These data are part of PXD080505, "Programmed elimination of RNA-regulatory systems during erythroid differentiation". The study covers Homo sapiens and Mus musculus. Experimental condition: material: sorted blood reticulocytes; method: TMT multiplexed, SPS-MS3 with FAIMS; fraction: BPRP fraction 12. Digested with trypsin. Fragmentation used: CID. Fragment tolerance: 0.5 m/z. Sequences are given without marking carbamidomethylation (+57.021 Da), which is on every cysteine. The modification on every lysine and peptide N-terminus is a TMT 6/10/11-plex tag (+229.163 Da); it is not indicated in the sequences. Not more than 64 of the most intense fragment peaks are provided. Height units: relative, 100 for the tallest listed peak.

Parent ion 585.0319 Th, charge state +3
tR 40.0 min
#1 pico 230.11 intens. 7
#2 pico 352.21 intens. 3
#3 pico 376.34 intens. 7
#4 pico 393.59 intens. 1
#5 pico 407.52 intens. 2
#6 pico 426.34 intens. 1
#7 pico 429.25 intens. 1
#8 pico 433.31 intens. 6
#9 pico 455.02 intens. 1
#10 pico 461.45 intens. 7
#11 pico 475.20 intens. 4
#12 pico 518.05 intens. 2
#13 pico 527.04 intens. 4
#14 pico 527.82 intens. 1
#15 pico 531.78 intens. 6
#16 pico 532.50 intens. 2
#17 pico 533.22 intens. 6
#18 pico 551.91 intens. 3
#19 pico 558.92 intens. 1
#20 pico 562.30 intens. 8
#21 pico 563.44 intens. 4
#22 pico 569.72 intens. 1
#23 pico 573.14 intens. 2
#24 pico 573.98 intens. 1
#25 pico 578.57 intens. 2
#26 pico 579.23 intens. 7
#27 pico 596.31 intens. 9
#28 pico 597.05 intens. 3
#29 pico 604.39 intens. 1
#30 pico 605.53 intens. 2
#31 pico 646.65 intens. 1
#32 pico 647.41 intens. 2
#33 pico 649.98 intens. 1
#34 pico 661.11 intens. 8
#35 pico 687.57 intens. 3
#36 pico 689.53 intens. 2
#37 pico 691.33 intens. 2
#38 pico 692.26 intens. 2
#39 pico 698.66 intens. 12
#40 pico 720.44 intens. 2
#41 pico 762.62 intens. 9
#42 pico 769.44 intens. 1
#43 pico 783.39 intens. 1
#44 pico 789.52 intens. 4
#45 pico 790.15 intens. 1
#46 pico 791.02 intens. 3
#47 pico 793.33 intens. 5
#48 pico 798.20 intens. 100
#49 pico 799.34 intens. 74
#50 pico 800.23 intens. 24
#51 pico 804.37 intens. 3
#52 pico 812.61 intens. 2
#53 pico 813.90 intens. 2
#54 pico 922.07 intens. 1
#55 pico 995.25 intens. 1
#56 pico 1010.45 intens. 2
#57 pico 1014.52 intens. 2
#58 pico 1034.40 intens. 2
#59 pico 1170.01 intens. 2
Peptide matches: no reliable match
Precursor neutral mass: 1752.074 Da